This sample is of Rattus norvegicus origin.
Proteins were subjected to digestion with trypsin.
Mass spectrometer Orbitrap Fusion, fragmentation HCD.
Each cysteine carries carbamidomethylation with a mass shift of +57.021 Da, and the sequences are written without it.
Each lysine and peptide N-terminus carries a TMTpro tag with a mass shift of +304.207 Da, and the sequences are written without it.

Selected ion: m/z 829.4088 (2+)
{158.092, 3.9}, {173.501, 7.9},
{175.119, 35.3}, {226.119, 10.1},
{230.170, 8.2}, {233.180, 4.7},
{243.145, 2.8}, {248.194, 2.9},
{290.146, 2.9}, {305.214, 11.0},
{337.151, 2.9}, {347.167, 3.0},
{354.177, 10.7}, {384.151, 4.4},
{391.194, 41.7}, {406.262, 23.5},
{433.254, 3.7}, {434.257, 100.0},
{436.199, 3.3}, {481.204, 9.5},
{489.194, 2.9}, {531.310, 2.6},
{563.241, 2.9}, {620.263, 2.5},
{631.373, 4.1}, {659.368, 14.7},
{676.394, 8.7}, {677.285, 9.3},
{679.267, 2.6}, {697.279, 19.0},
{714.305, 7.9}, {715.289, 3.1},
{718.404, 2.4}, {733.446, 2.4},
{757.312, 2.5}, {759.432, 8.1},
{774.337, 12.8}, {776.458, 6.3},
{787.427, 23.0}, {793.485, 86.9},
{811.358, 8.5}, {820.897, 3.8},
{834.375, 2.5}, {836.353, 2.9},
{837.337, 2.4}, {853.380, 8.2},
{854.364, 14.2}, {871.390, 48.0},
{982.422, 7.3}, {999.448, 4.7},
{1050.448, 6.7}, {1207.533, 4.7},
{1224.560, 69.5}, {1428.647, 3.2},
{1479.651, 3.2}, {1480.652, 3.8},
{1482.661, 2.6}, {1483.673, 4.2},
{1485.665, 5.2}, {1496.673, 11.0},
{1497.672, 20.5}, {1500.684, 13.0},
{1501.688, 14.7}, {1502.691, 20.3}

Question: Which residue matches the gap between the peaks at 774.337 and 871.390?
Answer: The step is 97.053; proline (P) has residue mass 97.053 and matches it.

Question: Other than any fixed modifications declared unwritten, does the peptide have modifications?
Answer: Modifications to report: none.

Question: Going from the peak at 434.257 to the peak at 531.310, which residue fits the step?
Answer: The distance between the peaks is 97.053, which fits the residue mass of proline (P), 97.053.

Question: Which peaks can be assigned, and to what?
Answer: y1 at 175.119, y2 at 290.146, y3 at 391.194, y5 at 563.241, y6 at 620.263, y7 at 677.285, y8 at 774.337, y9 at 871.390, y9^2 at 436.199, y10 at 999.448, y12 at 1224.560, b1 at 434.257, b2 at 531.310, b3 at 659.368, b4 at 787.427, y1-NH3 at 158.092, y4-NH3 at 489.194, y8-NH3 at 757.312, y9-H2O at 853.380, y9-NH3 at 854.364, y10-NH3 at 982.422, y12-NH3 at 1207.533, a1 at 406.262, a3 at 631.373, a4 at 759.432, precursor-NH3^2 at 820.897, int PQ at 226.119, int PQQ at 354.177, int PGGGD at 384.151, int PPGGGD at 481.204, whole tag at 305.214

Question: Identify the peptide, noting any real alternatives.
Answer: {"EPQQPPGGGDTDR": "99%"}